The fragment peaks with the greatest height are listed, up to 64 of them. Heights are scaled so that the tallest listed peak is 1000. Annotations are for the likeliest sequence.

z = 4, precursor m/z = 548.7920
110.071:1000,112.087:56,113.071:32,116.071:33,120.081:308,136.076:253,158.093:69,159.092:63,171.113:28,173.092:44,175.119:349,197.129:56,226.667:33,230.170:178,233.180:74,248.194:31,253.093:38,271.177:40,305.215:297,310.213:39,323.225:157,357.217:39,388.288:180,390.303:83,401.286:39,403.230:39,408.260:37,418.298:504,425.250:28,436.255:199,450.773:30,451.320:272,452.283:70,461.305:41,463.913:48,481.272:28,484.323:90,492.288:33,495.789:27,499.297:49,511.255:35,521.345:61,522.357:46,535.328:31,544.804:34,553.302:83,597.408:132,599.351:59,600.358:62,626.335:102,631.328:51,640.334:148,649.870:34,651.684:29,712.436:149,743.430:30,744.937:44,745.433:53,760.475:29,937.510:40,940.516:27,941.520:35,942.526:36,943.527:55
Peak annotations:
175.119 y1 +R
401.286 y3 +LL
452.283 b1 +[TMTpro]-F
495.789 b6^2
553.302 b7^2 +D
640.334 b9^2 +SS
511.255 b11^3 +HD
158.093 y1-17
271.177 y2-17
484.323 y4-64
597.408 y5-64
712.436 y6-64
631.328 b9-18^2
110.071 H immonium
112.087 R-17 immonium
120.081 F immonium
305.215 intact tag
Interpretation: [TMTpro]-FLRPGDDSSHDLM[Oxidation]LLR
Reliability: 90%
Monoisotopic mass: 2191.1380 Da | Mass error: +0.4 ppm | Intensity explained: 46% | Source protein: Prostate-specific antigen (KLK3, P07288) | Residues: 110-125 | Observed mass: 2191.139 Da

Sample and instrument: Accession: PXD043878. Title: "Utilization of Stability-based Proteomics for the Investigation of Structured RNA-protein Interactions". Material from Homo sapiens was analysed. Conditions of this sample: strain: LNCaP; material: nuclear lysate. Digestion was done with trypsin. Tandem mass spectra were obtained on Orbitrap Exploris 480 by means of HCD fragmentation.